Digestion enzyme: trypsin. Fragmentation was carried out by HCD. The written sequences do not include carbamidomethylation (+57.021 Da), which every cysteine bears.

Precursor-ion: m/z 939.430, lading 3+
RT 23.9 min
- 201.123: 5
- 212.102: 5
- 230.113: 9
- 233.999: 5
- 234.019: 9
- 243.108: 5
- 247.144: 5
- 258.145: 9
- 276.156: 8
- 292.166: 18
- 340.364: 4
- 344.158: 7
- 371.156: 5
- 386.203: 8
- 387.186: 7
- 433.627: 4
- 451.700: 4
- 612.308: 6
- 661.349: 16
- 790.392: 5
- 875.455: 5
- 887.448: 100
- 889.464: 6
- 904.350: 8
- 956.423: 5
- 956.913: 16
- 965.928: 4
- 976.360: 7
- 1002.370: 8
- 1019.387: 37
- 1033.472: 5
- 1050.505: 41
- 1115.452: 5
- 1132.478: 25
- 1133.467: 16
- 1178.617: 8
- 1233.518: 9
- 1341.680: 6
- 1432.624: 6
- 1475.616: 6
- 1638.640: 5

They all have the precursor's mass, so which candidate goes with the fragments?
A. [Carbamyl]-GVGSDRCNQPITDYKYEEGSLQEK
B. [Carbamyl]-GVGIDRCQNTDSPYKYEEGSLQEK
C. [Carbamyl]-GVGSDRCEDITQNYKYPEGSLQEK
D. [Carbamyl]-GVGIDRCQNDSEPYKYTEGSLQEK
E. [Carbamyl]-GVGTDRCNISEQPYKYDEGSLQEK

C, peptide [Carbamyl]-GVGSDRCEDITQNYKYPEGSLQEK. Matching b and y ions: 4 for A, 3 for B, 13 for C, 3 for D and 4 for E.

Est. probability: 99%
Ions assigned: y(2) 276.156; y(6) 661.349; y(7) 790.392; y(8) 887.448; y(9) 1050.505; y(10) 1178.617; y(11) 1341.680; b(4) 344.158; b(8) 904.350; b(9) 1019.387; b(10) 1132.478; b(11) 1233.518; b(13) 1475.616; y(2)-H2O 258.145; y(3)-H2O 386.203; y(3)-NH3 387.186; y(9)-NH3 1033.472; b(9)-NH3 1002.370; b(10)-NH3 1115.452; b(16)-H2O(2+) 956.423; b(16)-NH3(2+) 956.913; int SL 201.123; int TQ-H2O 212.102; int TQ 230.113; int QN 243.108; int YK 292.166; int PEGS 371.156